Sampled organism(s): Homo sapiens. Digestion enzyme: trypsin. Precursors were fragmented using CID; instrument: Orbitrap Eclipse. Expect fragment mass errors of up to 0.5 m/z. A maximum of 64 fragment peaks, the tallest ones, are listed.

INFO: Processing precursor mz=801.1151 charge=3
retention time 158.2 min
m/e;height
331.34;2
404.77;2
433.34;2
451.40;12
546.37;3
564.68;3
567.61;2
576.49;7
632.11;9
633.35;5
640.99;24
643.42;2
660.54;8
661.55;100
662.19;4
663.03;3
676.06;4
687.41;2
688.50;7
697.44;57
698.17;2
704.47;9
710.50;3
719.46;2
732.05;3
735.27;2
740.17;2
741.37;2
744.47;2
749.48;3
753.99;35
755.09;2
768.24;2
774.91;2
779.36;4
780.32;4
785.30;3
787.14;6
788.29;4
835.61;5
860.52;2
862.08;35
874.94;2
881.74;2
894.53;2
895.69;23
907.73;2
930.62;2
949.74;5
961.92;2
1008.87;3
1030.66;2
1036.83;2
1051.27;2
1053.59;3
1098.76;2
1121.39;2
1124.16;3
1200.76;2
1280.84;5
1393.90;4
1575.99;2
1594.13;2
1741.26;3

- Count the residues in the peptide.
  Length: 16 residues.

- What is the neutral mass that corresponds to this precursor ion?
  Using (m/z − 1.00728) × 3, the mass is 2400.323 Da.

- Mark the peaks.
  331.34: y3²⁺; 451.40: y1; 546.37: b2; 564.68: y2; 567.61: b8-H2O²⁺; 576.49: b8²⁺; 632.11: b9-H2O²⁺; 640.99: b9²⁺; 661.55: y3; 688.50: b10-H2O²⁺; 697.44: b10²⁺; 704.47: b4; 753.99: b11²⁺; 835.61: b5; 862.08: b13-H2O²⁺; 895.69: y5; 949.74: b6; 1008.87: y6; 1280.84: b9; 1393.90: b10

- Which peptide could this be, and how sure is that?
  [TMTpro]-QLSAMNSDELISFPLK[TMTpro]
Certainty: near certain, 99%